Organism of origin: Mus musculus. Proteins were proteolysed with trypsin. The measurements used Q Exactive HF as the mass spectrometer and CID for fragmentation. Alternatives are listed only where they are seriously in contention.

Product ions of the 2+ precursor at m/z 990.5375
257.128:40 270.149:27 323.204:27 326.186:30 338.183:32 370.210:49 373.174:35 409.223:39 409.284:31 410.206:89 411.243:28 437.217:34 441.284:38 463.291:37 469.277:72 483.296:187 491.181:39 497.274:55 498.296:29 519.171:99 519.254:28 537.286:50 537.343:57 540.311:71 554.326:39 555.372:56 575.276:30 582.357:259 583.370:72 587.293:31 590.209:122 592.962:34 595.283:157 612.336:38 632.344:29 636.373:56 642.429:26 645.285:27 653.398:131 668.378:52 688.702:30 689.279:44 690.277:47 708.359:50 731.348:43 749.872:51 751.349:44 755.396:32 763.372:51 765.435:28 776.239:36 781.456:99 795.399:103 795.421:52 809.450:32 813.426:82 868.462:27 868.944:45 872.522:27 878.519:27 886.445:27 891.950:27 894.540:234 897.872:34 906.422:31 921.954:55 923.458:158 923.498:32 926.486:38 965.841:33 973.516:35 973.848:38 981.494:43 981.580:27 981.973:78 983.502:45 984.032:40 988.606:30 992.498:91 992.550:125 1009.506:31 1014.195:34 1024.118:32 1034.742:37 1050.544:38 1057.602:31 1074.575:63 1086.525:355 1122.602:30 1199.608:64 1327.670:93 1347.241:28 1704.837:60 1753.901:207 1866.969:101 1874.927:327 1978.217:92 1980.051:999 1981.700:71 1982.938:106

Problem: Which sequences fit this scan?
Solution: LLQQVAQIYQSIE(+57.02)FSR (prob. 0.90)

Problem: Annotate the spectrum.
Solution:
m/z 370.210: internal-LQQ
m/z 409.223: y3
m/z 469.277: internal-LQQV
m/z 483.296: b4
m/z 582.357: b5
m/z 595.283: y4
m/z 636.373: b6-NH3
m/z 653.398: b6
m/z 708.359: y5
m/z 781.456: b7
m/z 795.399: y6
m/z 813.426: y13^2
m/z 868.944: y14-NH3^2
m/z 894.540: b8
m/z 906.422: y7-NH3
m/z 923.458: y7
m/z 1057.602: b9
m/z 1086.525: y8
m/z 1199.608: y9
m/z 1327.670: y10
m/z 1753.901: y14
m/z 1866.969: y15
m/z 1980.051: p